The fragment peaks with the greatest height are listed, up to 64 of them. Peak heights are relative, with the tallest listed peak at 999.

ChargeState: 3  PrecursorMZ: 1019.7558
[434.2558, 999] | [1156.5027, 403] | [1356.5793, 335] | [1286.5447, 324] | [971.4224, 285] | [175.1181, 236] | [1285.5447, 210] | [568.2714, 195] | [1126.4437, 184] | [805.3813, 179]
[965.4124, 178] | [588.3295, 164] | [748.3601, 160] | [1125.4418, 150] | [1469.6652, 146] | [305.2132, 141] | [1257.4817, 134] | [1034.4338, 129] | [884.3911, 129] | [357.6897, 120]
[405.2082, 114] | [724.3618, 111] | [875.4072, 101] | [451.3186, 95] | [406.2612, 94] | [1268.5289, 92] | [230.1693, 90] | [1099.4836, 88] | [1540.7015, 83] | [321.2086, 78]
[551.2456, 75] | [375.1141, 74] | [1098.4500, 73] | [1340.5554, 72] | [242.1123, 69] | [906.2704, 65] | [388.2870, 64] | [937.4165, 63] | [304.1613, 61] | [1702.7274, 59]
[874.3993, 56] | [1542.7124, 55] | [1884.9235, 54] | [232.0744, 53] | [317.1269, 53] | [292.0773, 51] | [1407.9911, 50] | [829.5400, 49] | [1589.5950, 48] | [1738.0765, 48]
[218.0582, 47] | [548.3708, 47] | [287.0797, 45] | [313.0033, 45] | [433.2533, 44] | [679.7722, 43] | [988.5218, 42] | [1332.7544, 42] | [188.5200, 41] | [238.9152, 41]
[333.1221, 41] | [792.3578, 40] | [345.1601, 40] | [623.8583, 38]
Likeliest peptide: [+304.2071]-EPGC[+57.0215]GC[+57.0215]C[+57.0215]MTC[+57.0215]ALAEGQSC[+57.0215]GVYTER
Conf.: 99%
Calculated mass: 3056.2549 Da
Precursor error: -3.1 ppm
Cleavages seen: 19 of 23
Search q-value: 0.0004
Protein: Insulin-like growth factor-binding protein 5 (IGFBP5, P24593)
Protein's organism: Homo sapiens
Measured neutral mass: 3056.246 Da
Fragment ions:
175.1181: y(1)+
304.1613: y(2)+
405.2082: y(3)+
568.2714: y(4)+
724.3618: y(6)+
884.3911: y(7)+
971.4224: y(8)+
1099.4836: y(9)+
1156.5027: y(10)+
1285.5447: y(11)+
1356.5793: y(12)+
1469.6652: y(13)+
1540.7015: y(14)+
434.2558: b(1)+
588.3295: b(3)+
748.3601: b(4)+
805.3813: b(5)+
965.4124: b(6)+
1125.4418: b(7)+
551.2456: y(4)-NH3+
1268.5289: y(11)-NH3+
406.2612: a(1)+
937.4165: a(6)+
218.0582: internal GC[+57.0215]
232.0744: internal C[+57.0215]A
292.0773: internal C[+57.0215]M
317.1269: internal C[+57.0215]GV
333.1221: internal TC[+57.0215]A
345.1601: internal C[+57.0215]AL
305.2132: cleaved tag
1126.4437: b(7)+ isotope
1286.5447: y(11)+ isotope

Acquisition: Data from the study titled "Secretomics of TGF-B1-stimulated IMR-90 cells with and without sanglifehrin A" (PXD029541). The biological material was derived from Homo sapiens. Experimental condition: strain: IMR-90; material: lung fibroblast culture supernatant (secretome); method: TMT multiplexed, Orbitrap Fusion Lumos; extract: tryptic peptides. The protease here was trypsin.